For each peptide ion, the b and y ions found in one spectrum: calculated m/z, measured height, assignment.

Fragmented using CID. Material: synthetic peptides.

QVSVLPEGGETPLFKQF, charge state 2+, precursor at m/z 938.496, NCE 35
414.235	30 b4
422.240	60 y3
505.271	10 y8++
527.319	120 b5
569.308	70 y4
624.372	10 b6
675.340	210 y12++
682.392	10 y5
731.882	130 y13++
753.414	50 b7
779.445	400 y6
781.417	80 y14++
791.927	20 b15++
810.436	20 b8
824.933	150 y15++
855.957	320 b16++
867.457	50 b9
874.467	40 y16++
880.493	120 y7
996.500	30 b10
1009.535	20 y8
1066.557	30 y9
1097.547	160 b11
1123.578	100 y10
1194.600	20 b12
1252.621	20 y11
1307.684	50 b13
1349.674	1000 y12
1454.753	90 b14
1462.758	190 y13
1582.848	50 b15
1648.858	110 y15

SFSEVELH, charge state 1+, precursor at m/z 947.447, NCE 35
269.161	70 y2
398.203	386 y3
451.182	105 b4
497.272	456 y4
550.251	368 b5
626.314	140 y5
679.293	1000 b6
713.346	474 y6
792.377	930 b7
860.415	18 y7

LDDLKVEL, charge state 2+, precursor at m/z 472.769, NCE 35
229.118	500 b2
261.145	30 y2
342.700	160 b6++
344.145	180 b3
360.213	90 y3
407.221	250 b7++
416.227	70 y7++
457.229	140 b4
488.308	220 y4
585.324	70 b5
601.392	180 y5
684.393	120 b6
716.419	1000 y6
813.435	430 b7
831.446	250 y7

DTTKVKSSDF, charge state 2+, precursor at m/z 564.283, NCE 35
166.086	23 y1
217.082	46 b2
281.113	126 y2
318.130	23 b3
368.145	23 y3
380.714	11 b7++
405.721	92 y7++
424.230	126 b8++
446.225	103 b4
455.177	80 y4
456.245	391 y8++
481.743	1000 b9++
506.769	425 y9++
545.293	241 b5
583.272	264 y5
673.388	103 b6
682.341	540 y6
760.420	34 b7
810.436	218 y7
847.452	57 b8
911.483	207 y8
962.479	80 b9

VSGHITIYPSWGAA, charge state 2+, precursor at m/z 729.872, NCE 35
381.188	40 b4
404.193	60 y4
484.764	20 b9++
491.225	20 y5
494.272	70 b5
528.280	20 b10++
588.278	890 y6
595.320	80 b6
608.311	30 y11++
621.319	120 b11++
636.822	60 y12++
649.830	180 b12++
680.338	40 y13++
685.349	330 b13++
708.404	540 b7
751.341	570 y7
864.425	30 y8
871.467	1000 b8
965.473	50 y9
968.520	40 b9
1055.552	100 b10
1078.557	10 y10
1241.631	90 b11
1298.653	20 b12

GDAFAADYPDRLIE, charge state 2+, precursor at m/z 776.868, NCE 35
261.145	20 y2
374.229	10 y3
391.161	10 b4
462.198	30 b5
530.330	50 y4
533.235	40 b6
581.791	20 y10++
590.257	40 b11++
645.357	110 y5
646.799	510 b12++
648.262	70 b7
655.325	30 y11++
690.843	30 y12++
703.341	1000 b13++
742.409	260 y6
748.357	90 y13++
811.326	150 b8
905.473	110 y7
1020.500	120 y8
1023.405	40 b10
1091.537	90 y9
1162.574	70 y10
1179.506	30 b11
1292.591	180 b12
1405.675	30 b13

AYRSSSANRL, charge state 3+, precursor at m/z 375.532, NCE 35
132.102	30 y1
196.108	20 b3++
201.627	30 y3++
235.108	110 b2
237.145	210 y4++
239.624	50 b4++
280.661	360 y5++
283.140	370 b5++
288.203	150 y2
324.177	50 y6++
326.656	330 b6++
362.175	270 b7++
391.209	60 b3
402.246	1000 y3
419.196	20 b8++
445.744	800 y8++
473.283	900 y4
478.241	90 b4
497.247	170 b9++
527.275	710 y9++
560.315	450 y5
565.273	250 b5
647.347	30 y6
652.305	210 b6
723.342	10 b7

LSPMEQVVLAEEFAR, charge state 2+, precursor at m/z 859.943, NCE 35
393.224	20 y3
522.267	50 y4
558.259	10 b5
651.310	110 y5
686.318	20 b6
722.347	180 y6
759.885	1000 y13++
785.386	60 b7
803.401	30 y14++
835.431	150 y7
884.455	70 b8
934.499	180 y8
997.539	100 b9
1033.568	70 y9
1068.576	60 b10
1161.626	60 y10
1197.618	30 b11
1290.669	40 y11
1326.661	10 b12

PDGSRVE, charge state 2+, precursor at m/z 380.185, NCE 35
148.060	80 y1
213.087	300 b2
247.129	30 y2
257.124	30 b5++
270.108	30 b3
306.659	130 b6++
331.659	20 y6++
357.140	40 b4
403.230	40 y3
490.262	50 y4
513.242	110 b5
547.283	1000 y5
612.310	70 b6
662.310	670 y6

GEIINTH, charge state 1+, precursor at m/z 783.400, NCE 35
257.124	220 y2
300.155	180 b3
371.167	540 y3
413.239	120 b4
484.251	470 y4
527.282	80 b5
597.336	1000 y5
628.330	830 b6

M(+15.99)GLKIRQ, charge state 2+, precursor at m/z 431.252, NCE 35
147.076	188 y1
205.064	312 b2
303.178	500 y2
318.148	500 b3
329.224	125 y5++
357.735	688 y6++
416.262	1000 y3
544.357	812 y4
559.327	125 b5
657.441	125 y5
714.462	188 y6
715.428	188 b6